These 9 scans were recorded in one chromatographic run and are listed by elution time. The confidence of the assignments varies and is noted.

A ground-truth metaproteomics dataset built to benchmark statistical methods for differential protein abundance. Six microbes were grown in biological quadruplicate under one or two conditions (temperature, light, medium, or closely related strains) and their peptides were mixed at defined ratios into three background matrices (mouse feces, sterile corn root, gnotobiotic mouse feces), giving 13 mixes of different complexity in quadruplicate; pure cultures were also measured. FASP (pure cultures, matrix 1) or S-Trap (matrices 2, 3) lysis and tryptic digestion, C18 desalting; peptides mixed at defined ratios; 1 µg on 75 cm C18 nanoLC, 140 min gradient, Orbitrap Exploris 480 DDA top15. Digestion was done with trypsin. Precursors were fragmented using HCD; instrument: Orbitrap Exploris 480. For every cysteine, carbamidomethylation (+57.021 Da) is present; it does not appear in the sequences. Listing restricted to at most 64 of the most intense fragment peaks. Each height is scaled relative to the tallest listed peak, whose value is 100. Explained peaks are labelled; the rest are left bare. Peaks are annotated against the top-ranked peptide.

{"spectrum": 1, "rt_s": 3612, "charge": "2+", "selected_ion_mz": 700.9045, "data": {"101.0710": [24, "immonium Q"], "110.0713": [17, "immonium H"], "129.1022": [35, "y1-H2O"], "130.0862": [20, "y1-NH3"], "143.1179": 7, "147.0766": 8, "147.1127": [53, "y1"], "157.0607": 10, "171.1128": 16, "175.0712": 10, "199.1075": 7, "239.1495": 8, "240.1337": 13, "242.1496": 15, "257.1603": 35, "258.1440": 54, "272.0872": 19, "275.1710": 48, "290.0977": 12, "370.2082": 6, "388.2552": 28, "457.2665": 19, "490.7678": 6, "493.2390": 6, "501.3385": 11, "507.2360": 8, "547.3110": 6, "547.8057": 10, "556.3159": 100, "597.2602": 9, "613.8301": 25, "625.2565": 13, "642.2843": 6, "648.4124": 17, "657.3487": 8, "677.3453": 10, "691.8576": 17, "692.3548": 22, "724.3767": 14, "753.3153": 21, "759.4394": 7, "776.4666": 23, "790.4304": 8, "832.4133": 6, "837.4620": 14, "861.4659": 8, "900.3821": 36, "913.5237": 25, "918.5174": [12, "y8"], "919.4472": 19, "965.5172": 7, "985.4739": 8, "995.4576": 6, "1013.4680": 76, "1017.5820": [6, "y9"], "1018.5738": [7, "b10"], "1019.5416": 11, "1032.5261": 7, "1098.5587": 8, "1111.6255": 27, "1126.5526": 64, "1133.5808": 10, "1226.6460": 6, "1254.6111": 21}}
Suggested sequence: AAIQVHDIGLHVK
Conf.: 80%
Lower-ranked matches: anything else (20%)
Probably mixed in: SSDPTHQFLIQK/2 at m/z 700.86, with b2 175.0712, y2 275.1710, b3 290.0977, y3 388.2552, y4 501.3385, b6 625.2565, y5 648.4124, b7 753.3153, y6 776.4666, b8 900.3821, y7 913.5237, b9 1013.4680, y9 1111.6255, b10 1126.5526, y10 1226.6460, b11 1254.6111

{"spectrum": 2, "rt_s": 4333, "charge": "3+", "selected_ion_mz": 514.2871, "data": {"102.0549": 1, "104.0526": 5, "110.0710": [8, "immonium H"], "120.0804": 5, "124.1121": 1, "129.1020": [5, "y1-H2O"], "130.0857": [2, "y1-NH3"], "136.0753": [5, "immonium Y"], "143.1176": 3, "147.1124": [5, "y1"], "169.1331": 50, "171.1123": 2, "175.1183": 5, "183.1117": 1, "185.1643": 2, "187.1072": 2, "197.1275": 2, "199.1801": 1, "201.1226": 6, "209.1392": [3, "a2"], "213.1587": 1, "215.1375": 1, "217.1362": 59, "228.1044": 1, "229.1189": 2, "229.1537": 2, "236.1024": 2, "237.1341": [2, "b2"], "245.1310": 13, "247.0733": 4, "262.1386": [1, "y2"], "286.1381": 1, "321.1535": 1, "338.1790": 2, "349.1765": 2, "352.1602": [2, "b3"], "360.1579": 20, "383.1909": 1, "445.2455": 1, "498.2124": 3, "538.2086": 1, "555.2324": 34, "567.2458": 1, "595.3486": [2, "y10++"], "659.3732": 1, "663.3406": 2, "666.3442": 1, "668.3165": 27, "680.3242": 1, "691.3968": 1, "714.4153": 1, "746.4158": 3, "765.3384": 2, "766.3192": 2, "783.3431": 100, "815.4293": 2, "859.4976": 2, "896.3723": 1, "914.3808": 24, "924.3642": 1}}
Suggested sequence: HVDLRPYVLVSDK
Conf.: 90%
Probably mixed in: LMDIGCYR/2 at m/z 514.24, with y1 175.1183, b2 245.1310, y2 338.1790, b3 360.1579, y3 498.2124, y4 555.2324, y5 668.3165, y6 783.3431, y7 914.3808

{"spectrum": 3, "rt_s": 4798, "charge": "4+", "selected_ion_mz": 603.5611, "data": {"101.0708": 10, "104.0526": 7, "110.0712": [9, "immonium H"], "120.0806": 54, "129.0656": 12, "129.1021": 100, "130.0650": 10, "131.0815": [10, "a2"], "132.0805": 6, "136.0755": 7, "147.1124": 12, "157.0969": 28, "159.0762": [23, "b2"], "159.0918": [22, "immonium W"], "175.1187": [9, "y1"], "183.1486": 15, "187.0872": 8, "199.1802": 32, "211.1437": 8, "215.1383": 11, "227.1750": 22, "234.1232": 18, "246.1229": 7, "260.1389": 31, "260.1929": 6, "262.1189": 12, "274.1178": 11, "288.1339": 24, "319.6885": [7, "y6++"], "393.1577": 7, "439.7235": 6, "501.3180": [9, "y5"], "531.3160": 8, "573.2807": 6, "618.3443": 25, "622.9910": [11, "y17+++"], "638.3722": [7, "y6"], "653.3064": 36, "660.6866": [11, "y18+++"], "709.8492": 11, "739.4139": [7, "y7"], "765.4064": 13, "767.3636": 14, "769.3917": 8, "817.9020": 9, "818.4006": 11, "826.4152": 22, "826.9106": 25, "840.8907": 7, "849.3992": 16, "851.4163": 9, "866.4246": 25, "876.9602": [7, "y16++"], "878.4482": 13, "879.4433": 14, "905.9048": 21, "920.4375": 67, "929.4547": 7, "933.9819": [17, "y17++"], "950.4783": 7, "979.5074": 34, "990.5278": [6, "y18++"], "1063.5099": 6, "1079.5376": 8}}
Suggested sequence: TGSWLNSVDRPTVCVTHGGVIR
Conf.: 90%

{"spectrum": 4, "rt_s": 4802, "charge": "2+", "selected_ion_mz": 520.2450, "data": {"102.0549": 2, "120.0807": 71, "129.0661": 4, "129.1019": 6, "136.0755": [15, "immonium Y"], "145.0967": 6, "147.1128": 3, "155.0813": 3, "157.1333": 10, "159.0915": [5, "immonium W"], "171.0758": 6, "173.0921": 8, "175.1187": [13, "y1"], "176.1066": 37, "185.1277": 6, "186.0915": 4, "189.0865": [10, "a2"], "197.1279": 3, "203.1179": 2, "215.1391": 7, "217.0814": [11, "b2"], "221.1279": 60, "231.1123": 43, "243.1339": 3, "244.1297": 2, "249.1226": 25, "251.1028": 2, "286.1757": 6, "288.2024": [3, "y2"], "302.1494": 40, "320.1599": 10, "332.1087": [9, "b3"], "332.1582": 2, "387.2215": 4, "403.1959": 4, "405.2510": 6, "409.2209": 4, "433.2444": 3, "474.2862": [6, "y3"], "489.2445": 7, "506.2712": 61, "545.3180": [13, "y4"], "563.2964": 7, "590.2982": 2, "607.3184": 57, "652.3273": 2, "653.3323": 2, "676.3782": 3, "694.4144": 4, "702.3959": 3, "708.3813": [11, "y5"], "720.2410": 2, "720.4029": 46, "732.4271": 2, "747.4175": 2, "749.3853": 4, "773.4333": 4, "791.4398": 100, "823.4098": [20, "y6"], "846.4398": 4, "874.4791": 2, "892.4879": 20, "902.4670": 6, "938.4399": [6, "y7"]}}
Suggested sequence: TDDYAWLR
Conf.: 90%
Probably mixed in: FTALTPSFR/2 at m/z 520.28, with b2 249.1226, b3 320.1599, y3 409.2209, b4 433.2444, y4 506.2712, y5 607.3184, y6 720.4029, y7 791.4398, y8 892.4879

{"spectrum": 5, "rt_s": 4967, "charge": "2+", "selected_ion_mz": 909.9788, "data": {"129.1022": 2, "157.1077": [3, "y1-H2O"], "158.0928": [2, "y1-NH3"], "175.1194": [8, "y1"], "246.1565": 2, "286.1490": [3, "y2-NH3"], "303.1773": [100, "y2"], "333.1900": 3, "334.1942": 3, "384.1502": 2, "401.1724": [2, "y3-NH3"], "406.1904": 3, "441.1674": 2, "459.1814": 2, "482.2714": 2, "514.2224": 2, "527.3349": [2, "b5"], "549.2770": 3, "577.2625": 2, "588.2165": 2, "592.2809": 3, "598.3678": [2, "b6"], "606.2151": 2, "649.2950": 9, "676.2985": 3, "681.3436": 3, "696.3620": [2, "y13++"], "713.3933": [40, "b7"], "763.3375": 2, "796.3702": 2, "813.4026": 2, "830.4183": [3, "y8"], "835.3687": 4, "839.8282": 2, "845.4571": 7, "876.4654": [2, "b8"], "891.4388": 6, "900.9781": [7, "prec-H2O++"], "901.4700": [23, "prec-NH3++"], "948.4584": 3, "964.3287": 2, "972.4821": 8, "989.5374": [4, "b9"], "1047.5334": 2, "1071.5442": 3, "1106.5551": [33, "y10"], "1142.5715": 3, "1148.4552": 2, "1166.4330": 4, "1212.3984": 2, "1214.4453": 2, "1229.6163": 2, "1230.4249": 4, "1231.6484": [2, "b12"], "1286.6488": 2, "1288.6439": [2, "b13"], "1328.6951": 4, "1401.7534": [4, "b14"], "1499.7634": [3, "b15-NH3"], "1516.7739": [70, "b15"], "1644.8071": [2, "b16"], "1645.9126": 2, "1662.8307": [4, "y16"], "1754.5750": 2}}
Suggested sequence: RALSVADYLGGQGIDQR
Conf.: 99%

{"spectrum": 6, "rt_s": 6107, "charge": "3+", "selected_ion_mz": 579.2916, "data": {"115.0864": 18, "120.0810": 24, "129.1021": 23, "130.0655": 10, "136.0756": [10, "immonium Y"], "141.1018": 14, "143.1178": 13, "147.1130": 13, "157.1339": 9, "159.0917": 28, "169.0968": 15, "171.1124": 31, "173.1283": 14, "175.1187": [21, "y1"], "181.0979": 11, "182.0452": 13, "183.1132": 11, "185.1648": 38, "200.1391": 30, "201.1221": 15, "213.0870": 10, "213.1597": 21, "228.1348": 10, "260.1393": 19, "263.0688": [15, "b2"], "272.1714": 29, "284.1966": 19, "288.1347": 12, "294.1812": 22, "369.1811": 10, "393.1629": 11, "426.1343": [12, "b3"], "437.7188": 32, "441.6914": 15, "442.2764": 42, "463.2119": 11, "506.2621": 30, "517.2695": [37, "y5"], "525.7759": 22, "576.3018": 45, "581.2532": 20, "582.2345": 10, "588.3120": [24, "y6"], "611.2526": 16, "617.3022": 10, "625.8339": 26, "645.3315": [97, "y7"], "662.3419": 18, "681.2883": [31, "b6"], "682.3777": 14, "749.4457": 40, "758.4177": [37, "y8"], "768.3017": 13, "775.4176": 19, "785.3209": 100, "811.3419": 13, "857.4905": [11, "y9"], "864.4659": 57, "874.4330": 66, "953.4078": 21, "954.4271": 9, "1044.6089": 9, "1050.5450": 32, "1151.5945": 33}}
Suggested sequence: DM[Oxidation]YVGVPTVIGAGGVER
Conf.: 99%

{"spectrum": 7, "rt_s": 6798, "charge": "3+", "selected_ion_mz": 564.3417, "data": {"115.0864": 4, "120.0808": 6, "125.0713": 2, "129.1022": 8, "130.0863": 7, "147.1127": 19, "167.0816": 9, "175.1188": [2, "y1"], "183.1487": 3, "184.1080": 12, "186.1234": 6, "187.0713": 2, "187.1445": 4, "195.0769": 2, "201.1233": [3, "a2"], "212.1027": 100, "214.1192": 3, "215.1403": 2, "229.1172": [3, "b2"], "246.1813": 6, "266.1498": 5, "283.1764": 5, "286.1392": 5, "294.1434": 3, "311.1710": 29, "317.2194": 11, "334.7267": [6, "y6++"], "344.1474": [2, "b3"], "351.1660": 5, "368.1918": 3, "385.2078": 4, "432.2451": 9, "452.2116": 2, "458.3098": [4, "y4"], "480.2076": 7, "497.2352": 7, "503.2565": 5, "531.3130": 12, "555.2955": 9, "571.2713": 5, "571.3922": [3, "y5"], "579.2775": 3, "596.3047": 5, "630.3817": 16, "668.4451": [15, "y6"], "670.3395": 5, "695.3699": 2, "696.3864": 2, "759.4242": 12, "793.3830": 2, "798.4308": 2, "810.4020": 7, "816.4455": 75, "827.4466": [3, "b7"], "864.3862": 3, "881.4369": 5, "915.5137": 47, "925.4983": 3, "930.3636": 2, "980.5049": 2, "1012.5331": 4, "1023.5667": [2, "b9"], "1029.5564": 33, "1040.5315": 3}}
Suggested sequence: LDDILKEPVPLALVR
Conf.: 90%

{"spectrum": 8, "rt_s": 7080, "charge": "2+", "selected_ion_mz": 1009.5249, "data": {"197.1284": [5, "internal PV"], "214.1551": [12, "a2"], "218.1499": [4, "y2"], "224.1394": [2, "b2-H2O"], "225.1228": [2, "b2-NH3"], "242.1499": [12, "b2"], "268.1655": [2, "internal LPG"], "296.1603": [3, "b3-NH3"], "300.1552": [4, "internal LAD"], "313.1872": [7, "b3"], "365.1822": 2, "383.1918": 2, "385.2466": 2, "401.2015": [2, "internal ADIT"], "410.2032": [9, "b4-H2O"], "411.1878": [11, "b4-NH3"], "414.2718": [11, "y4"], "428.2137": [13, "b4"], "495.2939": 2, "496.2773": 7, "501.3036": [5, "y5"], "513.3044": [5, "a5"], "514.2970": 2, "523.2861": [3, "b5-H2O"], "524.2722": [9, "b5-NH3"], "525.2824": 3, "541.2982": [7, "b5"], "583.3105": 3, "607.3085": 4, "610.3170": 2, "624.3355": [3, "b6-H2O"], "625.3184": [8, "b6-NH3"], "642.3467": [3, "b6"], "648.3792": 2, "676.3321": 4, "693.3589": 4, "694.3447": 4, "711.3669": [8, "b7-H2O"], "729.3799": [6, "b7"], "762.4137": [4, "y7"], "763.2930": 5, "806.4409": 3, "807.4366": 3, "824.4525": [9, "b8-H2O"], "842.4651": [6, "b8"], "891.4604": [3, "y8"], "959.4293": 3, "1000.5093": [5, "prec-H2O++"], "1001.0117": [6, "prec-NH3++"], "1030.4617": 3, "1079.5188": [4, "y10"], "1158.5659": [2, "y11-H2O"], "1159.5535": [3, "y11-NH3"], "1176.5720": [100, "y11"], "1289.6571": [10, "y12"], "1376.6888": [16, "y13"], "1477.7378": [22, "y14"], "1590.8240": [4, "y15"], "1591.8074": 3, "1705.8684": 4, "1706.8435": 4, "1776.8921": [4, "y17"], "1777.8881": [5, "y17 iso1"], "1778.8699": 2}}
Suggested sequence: QLADITSLPGMENFSPVAK
Conf.: 90%

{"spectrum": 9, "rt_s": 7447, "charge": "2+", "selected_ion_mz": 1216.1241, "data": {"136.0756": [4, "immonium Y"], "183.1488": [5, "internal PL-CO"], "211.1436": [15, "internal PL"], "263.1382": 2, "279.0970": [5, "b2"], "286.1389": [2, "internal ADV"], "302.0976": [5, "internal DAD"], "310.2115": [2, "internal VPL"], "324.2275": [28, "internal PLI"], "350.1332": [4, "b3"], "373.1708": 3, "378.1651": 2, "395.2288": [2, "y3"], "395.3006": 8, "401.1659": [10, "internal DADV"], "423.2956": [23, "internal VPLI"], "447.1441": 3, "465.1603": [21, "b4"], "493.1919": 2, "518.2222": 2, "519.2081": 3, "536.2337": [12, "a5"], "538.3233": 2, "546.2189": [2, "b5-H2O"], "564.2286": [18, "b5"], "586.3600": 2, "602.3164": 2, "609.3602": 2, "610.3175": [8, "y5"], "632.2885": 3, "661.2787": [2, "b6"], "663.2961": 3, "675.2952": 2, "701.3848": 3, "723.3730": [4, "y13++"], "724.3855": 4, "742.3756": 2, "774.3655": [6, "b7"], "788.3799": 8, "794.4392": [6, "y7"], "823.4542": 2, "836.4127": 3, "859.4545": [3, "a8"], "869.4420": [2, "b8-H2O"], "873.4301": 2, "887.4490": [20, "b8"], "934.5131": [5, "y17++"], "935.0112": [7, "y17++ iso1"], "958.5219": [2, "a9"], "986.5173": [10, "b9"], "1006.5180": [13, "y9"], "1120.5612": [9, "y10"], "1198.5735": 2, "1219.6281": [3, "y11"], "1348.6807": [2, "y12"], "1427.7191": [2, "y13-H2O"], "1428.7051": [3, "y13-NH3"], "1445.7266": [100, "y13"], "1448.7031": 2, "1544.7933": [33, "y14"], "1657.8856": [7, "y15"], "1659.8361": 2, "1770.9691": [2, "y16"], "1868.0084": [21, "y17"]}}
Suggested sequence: YDADVPLIVPEVNPDAISQFTK
Conf.: 99%